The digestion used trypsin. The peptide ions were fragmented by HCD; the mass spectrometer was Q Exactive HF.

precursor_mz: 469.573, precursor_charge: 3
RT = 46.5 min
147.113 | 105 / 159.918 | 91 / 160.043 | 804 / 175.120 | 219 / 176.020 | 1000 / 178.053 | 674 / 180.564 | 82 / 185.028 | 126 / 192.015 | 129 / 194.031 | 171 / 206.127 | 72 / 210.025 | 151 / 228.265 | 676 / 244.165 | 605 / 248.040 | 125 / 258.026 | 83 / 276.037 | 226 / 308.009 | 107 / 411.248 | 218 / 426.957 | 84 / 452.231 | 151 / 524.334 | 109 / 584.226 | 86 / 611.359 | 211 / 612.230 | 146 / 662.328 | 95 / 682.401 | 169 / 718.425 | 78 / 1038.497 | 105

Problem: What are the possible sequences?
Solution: HTEDELASLHVR, probability 99%

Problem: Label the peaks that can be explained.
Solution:
ion	m/z
y1	175.120
y3++	206.127
y3	411.248
y4	524.334
y5	611.359
b5	612.230
y6	682.401

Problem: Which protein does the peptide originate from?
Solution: Uncharacterized protein LOC112461532 isoform X1 (LOC112461532, A0A6J1QJG9, Temnothorax curvispinosus), residues 76 to 87 (shared; other genes: 1).